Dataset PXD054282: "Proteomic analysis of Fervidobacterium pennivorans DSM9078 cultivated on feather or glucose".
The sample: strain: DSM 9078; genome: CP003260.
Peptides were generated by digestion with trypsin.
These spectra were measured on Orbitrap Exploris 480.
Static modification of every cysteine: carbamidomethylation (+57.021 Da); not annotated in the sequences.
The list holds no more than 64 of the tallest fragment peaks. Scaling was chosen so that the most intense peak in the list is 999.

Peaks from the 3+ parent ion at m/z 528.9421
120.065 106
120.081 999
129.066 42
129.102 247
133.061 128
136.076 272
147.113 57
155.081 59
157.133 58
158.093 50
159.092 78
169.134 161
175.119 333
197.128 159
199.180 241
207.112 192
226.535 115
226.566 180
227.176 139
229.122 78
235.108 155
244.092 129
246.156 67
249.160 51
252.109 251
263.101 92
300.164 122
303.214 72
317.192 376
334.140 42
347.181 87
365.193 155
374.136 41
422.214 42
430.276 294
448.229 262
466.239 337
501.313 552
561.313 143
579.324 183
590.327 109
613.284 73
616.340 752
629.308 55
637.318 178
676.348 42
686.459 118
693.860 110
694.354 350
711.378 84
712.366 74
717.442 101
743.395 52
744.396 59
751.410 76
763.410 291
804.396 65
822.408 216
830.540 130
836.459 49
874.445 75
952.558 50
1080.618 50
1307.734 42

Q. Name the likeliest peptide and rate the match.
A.
1. HNLTIDQFDAIAAR, 99%

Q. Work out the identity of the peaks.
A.
120.081  imm. F
158.093  y1-NH3
175.119  y1
235.108  FD-CO internal
244.092  DQ internal
246.156  y2
252.109  b2
263.101  FD internal
300.164  y3-NH3
317.192  y3
334.140  FDA internal
347.181  b3-H2O
365.193  b3
430.276  y4
448.229  b4-H2O
466.239  b4
501.313  y5
561.313  b5-H2O
579.324  b5
616.340  y6
694.354  b6
763.410  y7
804.396  b7-H2O
822.408  b7
874.445  y8-NH3

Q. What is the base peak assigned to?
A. m/z 120.081, ion imm. F, the immonium ion of phenylalanine.

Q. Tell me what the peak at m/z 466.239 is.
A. The peak at m/z 466.239 is the ion b4, which here means the first 4 residues (HNLT), charge 1+.

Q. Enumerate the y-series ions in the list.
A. y1, y2, y3, y4, y5, y6 and y7.